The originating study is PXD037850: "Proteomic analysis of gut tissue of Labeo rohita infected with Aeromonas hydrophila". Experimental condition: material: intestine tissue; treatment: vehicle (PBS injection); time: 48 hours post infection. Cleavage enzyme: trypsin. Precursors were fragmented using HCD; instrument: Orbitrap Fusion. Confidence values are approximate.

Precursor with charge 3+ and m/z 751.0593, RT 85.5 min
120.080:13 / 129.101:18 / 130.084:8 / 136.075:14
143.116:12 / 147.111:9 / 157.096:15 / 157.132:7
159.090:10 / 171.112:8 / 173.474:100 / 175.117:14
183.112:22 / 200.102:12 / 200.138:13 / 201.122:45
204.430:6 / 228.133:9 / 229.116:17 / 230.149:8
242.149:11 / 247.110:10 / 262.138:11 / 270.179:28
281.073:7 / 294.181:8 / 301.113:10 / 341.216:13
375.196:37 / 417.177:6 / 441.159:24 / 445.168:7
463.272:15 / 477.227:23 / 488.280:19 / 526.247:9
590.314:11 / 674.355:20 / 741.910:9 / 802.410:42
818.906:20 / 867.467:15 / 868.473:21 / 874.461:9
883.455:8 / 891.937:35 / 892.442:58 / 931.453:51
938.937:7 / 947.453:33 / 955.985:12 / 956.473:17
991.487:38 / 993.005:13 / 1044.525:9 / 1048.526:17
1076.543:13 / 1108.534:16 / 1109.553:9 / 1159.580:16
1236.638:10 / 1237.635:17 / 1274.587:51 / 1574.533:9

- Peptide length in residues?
  Residue count: 20.

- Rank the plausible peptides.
  1. VGLAQFGENVKEEFLLNTDK - 0.99

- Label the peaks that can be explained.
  [(892.442, "y15(2+) iso1"), (802.410, "b8"), (991.487, "y17(2+)"), (891.937, "y15(2+)"), (947.453, "y16-NH3(2+)"), (270.179, "b3"), (477.227, "y4"), (129.101, "a2"), (1108.534, "y9"), (157.096, "b2"), (120.080, "immonium F"), (341.216, "b4"), (1076.543, "y19(2+)"), (955.985, "y16(2+)"), (590.314, "y5"), (262.138, "y2"), (242.149, "internal-GLA"), (1236.638, "y10"), (301.113, "internal-GEN"), (147.111, "y1"), (1044.525, "b19-NH3(2+)"), (130.084, "y1-NH3")]
Probably mixed in: EVDDLEQWIAER (2+), giving y1 175.117, b2 229.116, y3 375.196, y4 488.280, y5 674.355, y7 931.453, y10 1274.587